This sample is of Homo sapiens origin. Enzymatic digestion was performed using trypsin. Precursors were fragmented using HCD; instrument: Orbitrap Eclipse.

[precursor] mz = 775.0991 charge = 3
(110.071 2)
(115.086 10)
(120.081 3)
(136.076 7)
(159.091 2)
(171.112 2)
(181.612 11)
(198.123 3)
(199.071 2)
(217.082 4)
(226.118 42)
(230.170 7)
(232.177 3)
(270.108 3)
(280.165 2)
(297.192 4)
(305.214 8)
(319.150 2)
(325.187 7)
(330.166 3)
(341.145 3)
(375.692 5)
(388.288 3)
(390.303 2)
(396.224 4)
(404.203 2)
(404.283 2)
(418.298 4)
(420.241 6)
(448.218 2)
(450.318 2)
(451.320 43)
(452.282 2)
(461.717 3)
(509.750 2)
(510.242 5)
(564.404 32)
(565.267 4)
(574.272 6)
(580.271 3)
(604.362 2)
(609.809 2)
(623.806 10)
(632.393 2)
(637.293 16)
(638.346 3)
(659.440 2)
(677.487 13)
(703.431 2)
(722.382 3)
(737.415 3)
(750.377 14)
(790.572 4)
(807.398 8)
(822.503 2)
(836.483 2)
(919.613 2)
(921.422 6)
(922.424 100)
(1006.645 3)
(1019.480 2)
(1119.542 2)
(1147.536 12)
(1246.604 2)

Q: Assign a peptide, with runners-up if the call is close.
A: (tmtpro)-DC(cam)GLGDPQVASELLLK(tmtpro) (prob. 99%)

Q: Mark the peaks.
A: internal GL at 171.11, internal PQ-CO at 198.12, internal SE-H2O at 199.07, internal SE at 217.08, internal PQ at 226.12, internal GDP at 270.11, cleaved tag at 305.21, internal PQV at 325.19, internal SEL at 330.17, internal DPQ at 341.15, internal PQVA at 396.22, b(1) at 420.24, y(1) at 451.32, y(2) at 564.40, b(2) at 580.27, b(3) at 637.29, y(3) at 677.49, a(4) at 722.38, b(4) at 750.38, y(4) at 790.57, b(5) at 807.40, y(5) at 919.61, b(6) at 922.42, y(6) at 1006.65, b(7) at 1019.48, a(8) at 1119.54, b(8) at 1147.54, b(9) at 1246.60

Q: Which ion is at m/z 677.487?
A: That's y(3) at m/z 677.487, in other words the last 3 residues (LLK), charge 1+.